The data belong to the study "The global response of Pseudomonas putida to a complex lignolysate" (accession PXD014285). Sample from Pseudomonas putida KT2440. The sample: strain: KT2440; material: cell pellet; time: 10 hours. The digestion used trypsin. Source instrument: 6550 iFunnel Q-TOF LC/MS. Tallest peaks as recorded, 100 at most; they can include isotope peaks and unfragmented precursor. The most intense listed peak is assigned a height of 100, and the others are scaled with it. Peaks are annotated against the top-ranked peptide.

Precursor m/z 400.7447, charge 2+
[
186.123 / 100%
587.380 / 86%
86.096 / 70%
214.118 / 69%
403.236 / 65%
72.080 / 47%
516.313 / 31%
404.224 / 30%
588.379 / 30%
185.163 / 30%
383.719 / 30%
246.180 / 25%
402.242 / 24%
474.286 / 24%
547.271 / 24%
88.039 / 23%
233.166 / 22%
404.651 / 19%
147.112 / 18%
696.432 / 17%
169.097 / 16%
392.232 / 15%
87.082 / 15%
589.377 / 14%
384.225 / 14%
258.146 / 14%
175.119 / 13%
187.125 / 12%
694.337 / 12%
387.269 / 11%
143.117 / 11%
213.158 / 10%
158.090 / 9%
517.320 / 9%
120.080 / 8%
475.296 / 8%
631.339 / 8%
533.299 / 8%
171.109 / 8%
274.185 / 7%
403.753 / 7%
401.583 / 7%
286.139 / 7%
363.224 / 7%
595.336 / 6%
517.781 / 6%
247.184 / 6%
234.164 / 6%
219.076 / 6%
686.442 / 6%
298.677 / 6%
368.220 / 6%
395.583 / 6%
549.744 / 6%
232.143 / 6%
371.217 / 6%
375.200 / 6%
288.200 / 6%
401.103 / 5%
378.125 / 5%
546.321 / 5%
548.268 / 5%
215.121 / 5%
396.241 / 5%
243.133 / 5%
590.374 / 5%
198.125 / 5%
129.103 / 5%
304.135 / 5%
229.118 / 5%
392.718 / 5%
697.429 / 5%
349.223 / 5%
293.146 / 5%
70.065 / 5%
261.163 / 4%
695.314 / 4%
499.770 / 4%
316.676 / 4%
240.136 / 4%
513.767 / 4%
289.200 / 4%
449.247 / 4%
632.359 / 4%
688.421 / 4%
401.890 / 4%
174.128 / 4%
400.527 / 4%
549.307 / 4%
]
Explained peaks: 147.112 y1 +K, 246.180 y2 +V, 474.286 y4 +EV, 587.380 y5 +L, 686.442 y6 +V, 214.118 b2 +NV, 129.103 y1-H2O, 186.123 a2, 392.232 precursor-NH3++, 185.163 internal VL-CO, 213.158 internal VL, 229.118 internal EV, 243.133 internal LE, 72.080 immonium V, 86.096 immonium L/I, 187.125 a2 isotope, 215.121 b2 isotope, 247.184 y2 isotope, 588.379 y5 isotope, 589.377 y5 2nd isotope
Leading candidate: NVLEVVK
Chance of being right: 95%
Mods: none; Calculated mass: 799.4804 Da; Matched intensity: 46%; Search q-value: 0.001; Source protein: Aminotransferase (tyrB, Q88LG1)